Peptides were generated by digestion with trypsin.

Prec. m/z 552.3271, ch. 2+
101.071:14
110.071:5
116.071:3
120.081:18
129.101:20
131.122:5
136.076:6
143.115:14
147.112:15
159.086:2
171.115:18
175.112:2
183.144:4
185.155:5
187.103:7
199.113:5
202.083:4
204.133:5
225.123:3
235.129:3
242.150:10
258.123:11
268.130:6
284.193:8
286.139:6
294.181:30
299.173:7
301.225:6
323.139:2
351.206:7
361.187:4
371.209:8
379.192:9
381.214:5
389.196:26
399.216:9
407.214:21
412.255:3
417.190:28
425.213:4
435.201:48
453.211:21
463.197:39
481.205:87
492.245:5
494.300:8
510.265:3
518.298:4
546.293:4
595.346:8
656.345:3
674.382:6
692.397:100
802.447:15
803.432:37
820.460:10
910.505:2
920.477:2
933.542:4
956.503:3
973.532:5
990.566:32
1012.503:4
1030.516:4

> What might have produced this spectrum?
IGIQPTSIFK
Est. probability: 0.99
Alternatives: none in contention

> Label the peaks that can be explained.
m/z 101.071: Imm-Q
m/z 120.081: Imm-F
m/z 129.101: y(1)-H2O
m/z 147.112: y(1)
m/z 171.115: b(2)
m/z 268.130: int. PTS-H2O
m/z 284.193: b(3)
m/z 286.139: int. PTS
m/z 294.181: y(2)
m/z 299.173: int. GIQ
m/z 412.255: b(4)
m/z 494.300: y(4)
m/z 546.293: int. PTSIF
m/z 595.346: y(5)
m/z 674.382: y(6)-H2O
m/z 692.397: y(6)
m/z 802.447: y(7)-H2O
m/z 803.432: y(7)-NH3
m/z 820.460: y(7)
m/z 933.542: y(8)
m/z 973.532: y(9)-NH3
m/z 990.566: y(9)

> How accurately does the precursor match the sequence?
By calculation the m/z is 552.3266, which means an error of +0.9 ppm.